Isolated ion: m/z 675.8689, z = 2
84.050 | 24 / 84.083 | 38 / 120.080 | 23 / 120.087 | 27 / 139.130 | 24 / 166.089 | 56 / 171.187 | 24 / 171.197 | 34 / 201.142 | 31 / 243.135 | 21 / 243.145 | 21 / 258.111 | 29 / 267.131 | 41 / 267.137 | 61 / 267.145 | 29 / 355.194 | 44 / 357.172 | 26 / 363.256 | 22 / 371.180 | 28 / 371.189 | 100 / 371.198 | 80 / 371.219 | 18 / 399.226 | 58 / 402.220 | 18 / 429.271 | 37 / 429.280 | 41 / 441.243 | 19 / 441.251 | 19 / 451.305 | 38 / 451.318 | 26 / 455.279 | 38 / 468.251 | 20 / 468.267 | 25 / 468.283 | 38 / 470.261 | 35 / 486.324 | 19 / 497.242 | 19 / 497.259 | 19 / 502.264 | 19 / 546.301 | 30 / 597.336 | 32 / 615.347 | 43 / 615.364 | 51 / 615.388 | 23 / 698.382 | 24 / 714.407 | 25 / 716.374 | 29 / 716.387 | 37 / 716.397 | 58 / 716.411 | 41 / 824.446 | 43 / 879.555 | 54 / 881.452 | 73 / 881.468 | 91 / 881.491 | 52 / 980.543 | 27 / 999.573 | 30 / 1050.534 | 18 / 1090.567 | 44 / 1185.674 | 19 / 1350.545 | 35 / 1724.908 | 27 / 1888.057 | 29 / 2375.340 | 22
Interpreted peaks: 120.080: immonium F, 166.089: y1, 243.135: b2, 267.131: y2, 371.189: b3, 441.243: y7++, 468.283: int PKEI, 470.261: b4, 546.301: y9-NH3++, 615.347: int PKEIF, 716.397: int PKEIFT, 824.446: b7, 881.468: y7, 980.543: y8, 1185.674: b10
Peptide call: LEQVPKEIFTF
Reliability: 99%
Next best: n/a
Modifications: none
Precursor mass error: +0.1 ppm
Matched intensity: 29%
From protein: Erbin (ERBIN, Q96RT1)
Position in protein: 34-44
Species: Homo sapiens

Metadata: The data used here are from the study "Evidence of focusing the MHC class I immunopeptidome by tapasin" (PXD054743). Sample from Homo sapiens. The study asks whether the peptide-editing chaperone tapasin focuses the MHC class I peptide repertoire toward high-affinity ligands. MHC class I peptides were eluted from 721.220 cells engineered to express tapasin and one of three closely related allomorphs: HLA-B*44:02 (tapasin dependent), HLA-B*44:05 (tapasin independent) or HLA-B*44:05 W147A (tapasin dependent). The peptides of each line were fractionated into pools and analysed by mass spectrometry. The sample: strain: LCL 721.220; material: B-lymphoblast cell line; genotype: HLA-B*44:05 with tapasin; extract: MHC class I immunoaffinity purified peptides, acid eluted; fraction: 2. Data were acquired on peptides that had not been treated with a protease. Spectra from TripleTOF 5600.